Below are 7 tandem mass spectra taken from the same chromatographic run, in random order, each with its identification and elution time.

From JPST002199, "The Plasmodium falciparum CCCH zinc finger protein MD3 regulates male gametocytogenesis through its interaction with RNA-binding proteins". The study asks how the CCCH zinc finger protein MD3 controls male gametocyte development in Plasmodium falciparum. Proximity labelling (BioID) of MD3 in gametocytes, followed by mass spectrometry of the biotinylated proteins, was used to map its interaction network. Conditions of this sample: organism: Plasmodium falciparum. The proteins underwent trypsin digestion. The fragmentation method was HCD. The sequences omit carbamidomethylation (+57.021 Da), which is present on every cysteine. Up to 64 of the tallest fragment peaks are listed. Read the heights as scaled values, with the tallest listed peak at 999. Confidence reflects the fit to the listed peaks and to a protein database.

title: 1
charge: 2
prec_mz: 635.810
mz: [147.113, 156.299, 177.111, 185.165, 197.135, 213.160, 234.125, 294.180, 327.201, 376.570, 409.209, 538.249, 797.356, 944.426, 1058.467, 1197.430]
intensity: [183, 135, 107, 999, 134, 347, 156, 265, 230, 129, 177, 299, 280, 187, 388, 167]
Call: LVNFCVEDFK, probability 0.99
Fragment matches:
  185.17 a(2)+
  1058.47 y(8)+
  213.16 b(2)+
  538.25 y(4)+
  797.36 y(6)+
  294.18 y(2)+
  327.20 b(3)+
  944.43 y(7)+
  147.11 y(1)+
  409.21 y(3)+
tR = 35.6 min

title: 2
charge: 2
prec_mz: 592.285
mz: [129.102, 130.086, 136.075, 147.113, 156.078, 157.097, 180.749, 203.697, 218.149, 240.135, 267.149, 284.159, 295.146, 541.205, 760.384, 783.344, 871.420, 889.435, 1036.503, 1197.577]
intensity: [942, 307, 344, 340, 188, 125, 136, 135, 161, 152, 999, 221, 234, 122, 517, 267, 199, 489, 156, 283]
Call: FFEGEENIAK, probability 0.99
Fragment matches:
  267.15 a(2)+
  129.10 y(1)-H2O+
  760.38 y(7)+
  889.44 y(8)+
  147.11 y(1)+
  130.09 y(1)-NH3+
  295.15 b(2)+
  871.42 y(8)-H2O+
  218.15 y(2)+
  1036.50 y(9)+
tR = 25.8 min

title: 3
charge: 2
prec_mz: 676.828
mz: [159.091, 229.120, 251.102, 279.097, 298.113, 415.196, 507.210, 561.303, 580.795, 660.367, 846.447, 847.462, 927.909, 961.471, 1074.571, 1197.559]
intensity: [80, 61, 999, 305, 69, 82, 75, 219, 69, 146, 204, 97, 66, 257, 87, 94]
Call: DYLDWVNNSVK, probability 0.99
Fragment matches:
  251.10 a(2)+
  279.10 b(2)+
  961.47 y(8)+
  561.30 y(5)+
  846.45 y(7)+
  660.37 y(6)+
  1074.57 y(9)+
  415.20 internal LDW
  159.09 W immonium
  507.21 b(4)+
  229.12 internal LD
tR = 35.6 min

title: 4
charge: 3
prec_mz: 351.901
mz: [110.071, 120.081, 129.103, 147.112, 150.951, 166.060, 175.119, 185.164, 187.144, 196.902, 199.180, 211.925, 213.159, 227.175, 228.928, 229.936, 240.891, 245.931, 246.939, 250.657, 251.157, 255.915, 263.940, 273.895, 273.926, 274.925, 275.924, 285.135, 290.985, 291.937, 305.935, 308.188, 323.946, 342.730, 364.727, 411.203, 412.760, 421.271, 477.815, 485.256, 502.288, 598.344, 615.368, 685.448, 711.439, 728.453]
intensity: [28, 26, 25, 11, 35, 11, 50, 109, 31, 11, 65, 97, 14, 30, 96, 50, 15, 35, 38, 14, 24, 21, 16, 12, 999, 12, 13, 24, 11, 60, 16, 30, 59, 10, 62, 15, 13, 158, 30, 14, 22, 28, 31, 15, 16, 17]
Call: VIIILNGRR, probability 0.99
Fragment matches:
  421.27 y(7)++
  185.16 a(2)+
  364.73 y(6)++
  175.12 y(1)+
  615.37 y(5)+
  477.82 y(8)++
  308.19 y(5)++
  598.34 y(5)-NH3+
  502.29 y(4)+
  728.45 y(6)+
  485.26 y(4)-NH3+
  213.16 b(2)+
  412.76 y(7)-NH3++
tR = 27.4 min

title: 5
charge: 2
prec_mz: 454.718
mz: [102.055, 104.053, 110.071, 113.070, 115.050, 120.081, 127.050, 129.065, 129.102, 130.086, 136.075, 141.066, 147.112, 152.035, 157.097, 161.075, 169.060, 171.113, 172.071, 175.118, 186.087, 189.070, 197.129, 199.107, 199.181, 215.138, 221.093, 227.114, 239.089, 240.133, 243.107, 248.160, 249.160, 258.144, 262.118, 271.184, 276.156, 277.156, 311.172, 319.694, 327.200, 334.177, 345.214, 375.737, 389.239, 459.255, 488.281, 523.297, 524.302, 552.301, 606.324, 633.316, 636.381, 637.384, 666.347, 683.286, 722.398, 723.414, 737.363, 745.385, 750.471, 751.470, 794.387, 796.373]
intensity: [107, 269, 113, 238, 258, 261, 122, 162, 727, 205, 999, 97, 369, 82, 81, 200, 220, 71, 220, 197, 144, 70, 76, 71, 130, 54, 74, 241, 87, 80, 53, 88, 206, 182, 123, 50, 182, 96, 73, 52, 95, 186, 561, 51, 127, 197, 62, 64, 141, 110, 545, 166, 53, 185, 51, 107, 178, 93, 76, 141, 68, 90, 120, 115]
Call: GGGMFNPTK, probability 0.99
Fragment matches:
  129.10 y(1)-H2O+
  345.21 y(3)+
  606.32 y(5)+
  147.11 y(1)+
  104.05 M immonium
  120.08 F immonium
  115.05 b(2)+
  172.07 b(3)+
  130.09 y(1)-NH3+
  459.26 y(4)+
  794.39 y(7)+
  327.20 y(3)-H2O+
  248.16 y(2)+
  737.36 y(6)+
tR = 21.7 min

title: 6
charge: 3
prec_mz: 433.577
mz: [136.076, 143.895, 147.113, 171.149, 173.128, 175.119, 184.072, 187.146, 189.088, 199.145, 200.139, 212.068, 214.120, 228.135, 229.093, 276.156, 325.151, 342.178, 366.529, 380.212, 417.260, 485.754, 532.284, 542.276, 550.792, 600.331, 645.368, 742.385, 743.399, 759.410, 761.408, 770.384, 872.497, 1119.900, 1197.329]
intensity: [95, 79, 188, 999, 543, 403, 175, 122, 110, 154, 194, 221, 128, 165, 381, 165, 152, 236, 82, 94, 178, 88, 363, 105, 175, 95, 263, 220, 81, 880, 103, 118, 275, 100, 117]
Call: VVNNLNIDNKR, probability 0.99
Fragment matches:
  171.15 a(2)+
  759.41 y(6)+
  175.12 y(1)+
  229.09 internal NN
  532.28 y(4)+
  872.50 y(7)+
  645.37 y(5)+
  342.18 internal NNL
  742.39 y(6)-NH3+
  200.14 internal NL-CO
  417.26 y(3)+
  550.79 y(9)++
  228.14 internal NL
  199.15 b(2)+
  214.12 internal VN
  542.28 y(9)-NH3++
  600.33 y(10)++
  380.21 y(6)++
tR = 19.3 min

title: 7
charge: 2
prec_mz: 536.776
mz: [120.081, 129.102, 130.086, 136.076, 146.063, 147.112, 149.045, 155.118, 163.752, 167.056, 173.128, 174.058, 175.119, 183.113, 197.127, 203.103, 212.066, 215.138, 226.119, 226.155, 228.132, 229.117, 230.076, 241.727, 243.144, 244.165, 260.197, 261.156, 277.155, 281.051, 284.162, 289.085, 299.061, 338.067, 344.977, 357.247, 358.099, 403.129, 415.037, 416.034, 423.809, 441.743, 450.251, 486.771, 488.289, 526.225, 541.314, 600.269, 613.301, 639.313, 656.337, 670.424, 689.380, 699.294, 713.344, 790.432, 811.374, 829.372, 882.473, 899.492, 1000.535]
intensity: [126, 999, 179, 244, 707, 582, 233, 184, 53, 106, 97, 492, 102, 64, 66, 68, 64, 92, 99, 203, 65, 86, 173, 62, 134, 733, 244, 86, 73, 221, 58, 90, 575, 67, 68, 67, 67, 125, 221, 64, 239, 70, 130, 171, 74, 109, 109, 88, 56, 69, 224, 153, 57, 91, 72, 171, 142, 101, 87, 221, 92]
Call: [Acetyl]-MDNANKLPK, probability 0.99
Fragment matches:
  129.10 y(1)-H2O+
  244.17 y(2)+
  146.06 a(1)+
  147.11 y(1)+
  174.06 b(1)+
  899.49 y(8)+
  226.16 y(2)-H2O+
  130.09 y(1)-NH3+
  670.42 y(6)+
  811.37 b(7)-H2O+
  450.25 y(8)++
  403.13 b(3)+
  289.09 b(2)+
  882.47 y(8)-NH3+
  357.25 y(3)+
tR = 22.3 min